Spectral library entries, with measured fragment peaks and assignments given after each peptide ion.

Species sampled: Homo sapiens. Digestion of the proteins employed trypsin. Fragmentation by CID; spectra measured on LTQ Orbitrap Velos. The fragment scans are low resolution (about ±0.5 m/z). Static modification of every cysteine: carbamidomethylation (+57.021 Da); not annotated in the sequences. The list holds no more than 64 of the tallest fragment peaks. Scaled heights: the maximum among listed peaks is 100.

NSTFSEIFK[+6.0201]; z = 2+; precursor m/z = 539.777
mz 531.07 abund 100 [prec-H2O++]
mz 522.08 abund 96
mz 776.59 abund 25 [y6]
mz 877.65 abund 25 [y7]
mz 430.60 abund 22 [y7-H2O++]
mz 530.31 abund 15
mz 689.56 abund 13
mz 629.55 abund 10 [y5]
mz 625.52 abund 8
mz 851.67 abund 7
mz 202.24 abund 7 [b2]
mz 632.03 abund 6
mz 878.65 abund 6 [y7 isotope]
mz 738.62 abund 6
mz 777.62 abund 5 [y6 isotope]
mz 527.79 abund 5
mz 432.43 abund 5 [b4-H2O]
mz 852.64 abund 4
mz 531.94 abund 4
mz 512.78 abund 4
mz 528.70 abund 4
mz 426.67 abund 3
mz 514.17 abund 3
mz 513.45 abund 3
mz 779.61 abund 3 [b7]
mz 340.60 abund 3
mz 285.41 abund 3 [b3-H2O]
mz 300.48 abund 3 [y2]
mz 482.84 abund 3
mz 227.39 abund 3
mz 533.00 abund 3
mz 602.75 abund 3
mz 626.55 abund 3
mz 453.64 abund 3
mz 524.68 abund 3
mz 517.70 abund 3
mz 439.56 abund 3
mz 859.67 abund 3 [y7-H2O]
mz 476.68 abund 3
mz 523.64 abund 3
mz 508.65 abund 3
mz 695.64 abund 2
mz 425.67 abund 2
mz 519.50 abund 2
mz 739.59 abund 2
mz 850.80 abund 2
mz 199.33 abund 2
mz 459.57 abund 2
mz 185.24 abund 2 [b2-NH3]
mz 715.83 abund 2
mz 588.35 abund 2
mz 630.59 abund 2 [y5 isotope]
mz 623.86 abund 2
mz 876.83 abund 2
mz 507.61 abund 2
mz 974.63 abund 2
mz 298.49 abund 2
mz 686.70 abund 2
mz 303.39 abund 2
mz 505.37 abund 2
mz 702.88 abund 2
mz 473.82 abund 2
mz 819.75 abund 2
mz 490.84 abund 2
Confidence: probable